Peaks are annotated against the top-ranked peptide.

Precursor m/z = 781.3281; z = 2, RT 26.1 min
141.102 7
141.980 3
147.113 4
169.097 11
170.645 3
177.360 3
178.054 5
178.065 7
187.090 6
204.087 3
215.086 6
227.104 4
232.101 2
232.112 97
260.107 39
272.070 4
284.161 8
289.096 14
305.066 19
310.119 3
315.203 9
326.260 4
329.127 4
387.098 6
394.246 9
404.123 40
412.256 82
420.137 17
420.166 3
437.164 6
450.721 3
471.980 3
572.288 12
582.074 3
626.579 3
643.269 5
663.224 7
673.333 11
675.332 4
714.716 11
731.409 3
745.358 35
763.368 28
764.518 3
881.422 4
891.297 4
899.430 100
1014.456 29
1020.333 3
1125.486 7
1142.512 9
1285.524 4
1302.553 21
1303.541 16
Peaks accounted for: 147.113 is y1, 315.203 is y3, 412.256 is y4, 572.288 is y5, 673.333 is y6, 899.430 is y8, 1014.456 is y9, 1142.512 is y10, 1302.553 is y11, 260.107 is b2, 420.137 is b3, 663.224 is b5, 394.246 is y4-H2O, 881.422 is y8-H2O, 1125.486 is y10-NH3, 1285.524 is y11-NH3, 643.269 is y11-NH3 2+, 232.112 is a2, 141.102 is internal PA-CO, 169.097 is internal PA, 227.104 is internal PE, 289.096 is internal C[+57.0215]Q, 404.123 is internal C[+57.0215]QD
Candidate: C[+57.0215]VC[+57.0215]QDPETC[+57.0215]PPAK (0.99)
PTMs: carbamidomethylation on C1, carbamidomethylation on C3 and carbamidomethylation on C9 | Monoisotopic mass: 1560.6371 Da | Precursor mass error: +2.9 ppm | Share of listed intensity explained: 72% | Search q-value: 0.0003 | Source protein: SPARC-like protein 1 (Sparcl1, P70663) | Position in protein: 440-452 | Species: Mus musculus | Peptide ends: one end was not made by the enzyme | Residues whose order the peaks leave open: C1-V2, P6-E7, P11-A12

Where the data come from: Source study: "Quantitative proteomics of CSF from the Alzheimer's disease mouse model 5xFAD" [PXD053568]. In terms of species, the sample is from Mus musculus. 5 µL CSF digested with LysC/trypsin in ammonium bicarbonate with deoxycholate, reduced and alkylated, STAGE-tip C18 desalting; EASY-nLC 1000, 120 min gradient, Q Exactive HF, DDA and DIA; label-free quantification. Sample details: material: cerebrospinal fluid. The digestion used trypsin. MS/MS on Q Exactive HF, fragmentation by HCD.